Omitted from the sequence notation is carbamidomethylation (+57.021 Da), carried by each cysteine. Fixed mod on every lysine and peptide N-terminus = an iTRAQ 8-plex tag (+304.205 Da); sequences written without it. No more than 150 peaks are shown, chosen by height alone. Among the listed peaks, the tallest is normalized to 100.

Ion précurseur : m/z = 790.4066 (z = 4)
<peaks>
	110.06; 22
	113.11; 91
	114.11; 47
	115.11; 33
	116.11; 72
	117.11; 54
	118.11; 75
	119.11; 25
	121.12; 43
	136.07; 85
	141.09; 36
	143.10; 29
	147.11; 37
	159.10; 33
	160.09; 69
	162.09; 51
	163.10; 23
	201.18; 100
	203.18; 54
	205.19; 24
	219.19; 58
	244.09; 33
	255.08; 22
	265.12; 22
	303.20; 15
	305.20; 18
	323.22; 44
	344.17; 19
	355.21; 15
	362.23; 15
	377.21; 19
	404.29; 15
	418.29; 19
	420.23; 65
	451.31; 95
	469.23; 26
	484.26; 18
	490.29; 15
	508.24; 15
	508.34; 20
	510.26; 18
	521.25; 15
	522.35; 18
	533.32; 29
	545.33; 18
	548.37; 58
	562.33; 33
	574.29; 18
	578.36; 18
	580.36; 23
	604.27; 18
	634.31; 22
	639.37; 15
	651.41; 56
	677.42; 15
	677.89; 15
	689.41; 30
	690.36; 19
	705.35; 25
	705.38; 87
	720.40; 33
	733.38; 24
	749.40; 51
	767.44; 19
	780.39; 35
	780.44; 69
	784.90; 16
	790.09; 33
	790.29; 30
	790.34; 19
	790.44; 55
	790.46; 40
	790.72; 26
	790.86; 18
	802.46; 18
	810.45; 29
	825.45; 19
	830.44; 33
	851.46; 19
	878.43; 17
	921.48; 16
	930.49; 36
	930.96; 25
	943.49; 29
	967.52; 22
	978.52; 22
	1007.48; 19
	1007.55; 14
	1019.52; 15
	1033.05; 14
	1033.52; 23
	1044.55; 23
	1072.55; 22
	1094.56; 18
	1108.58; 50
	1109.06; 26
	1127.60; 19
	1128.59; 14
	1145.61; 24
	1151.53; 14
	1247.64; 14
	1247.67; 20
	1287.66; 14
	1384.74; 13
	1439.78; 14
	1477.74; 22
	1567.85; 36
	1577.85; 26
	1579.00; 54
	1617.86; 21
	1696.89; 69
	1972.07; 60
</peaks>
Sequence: DLTDEEKQEYLNEYEAEK, probability 99%
Theoretical neutral mass: 3157.6071 Da
Mass error: -3.1 ppm
Bonds covered: 14 of 17
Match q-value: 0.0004
From protein: SWI/SNF-related matrix-associated actin-dependent regulator of chromatin subfamily E member 1 (Smarce1, O54941)
Order not fixed by the main ion series: D1-L2, T3-D4, L11-N12
Fragment matches:
mz,ion
113.11,tag reporter
114.11,tag reporter
115.11,tag reporter
116.11,tag reporter
117.11,tag reporter
118.11,tag reporter
119.11,tag reporter
121.12,tag reporter
136.07,imm. Y
451.31,y1
533.32,b2
580.36,y2
651.41,y3
720.40,b7²⁺
749.40,b4
780.44,y4
878.43,b5
921.48,b10-H2O²⁺
930.49,b10²⁺
943.49,y5
978.52,b11-NH3²⁺
1007.48,b6
1072.55,y6
1108.58,b13²⁺
1439.78,b7
1567.85,b8
1696.89,b9

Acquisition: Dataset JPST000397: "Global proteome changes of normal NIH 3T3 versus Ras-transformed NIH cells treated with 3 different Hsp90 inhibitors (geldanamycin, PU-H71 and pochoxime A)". Species: Mus musculus. Sample details: material: cultured fibroblast cells; time: 24 h treatment; medium: DMEM with 10% fetal bovine serum; mixed in run: normal NIH-3T3 and Ras-transformed NIH-3T3 cells treated with vehicle (DMSO), geldanamycin, PU-H71 or pochoxime A. Peptides were produced with trypsin as the protease. Instrument of acquisition: TripleTOF 5600.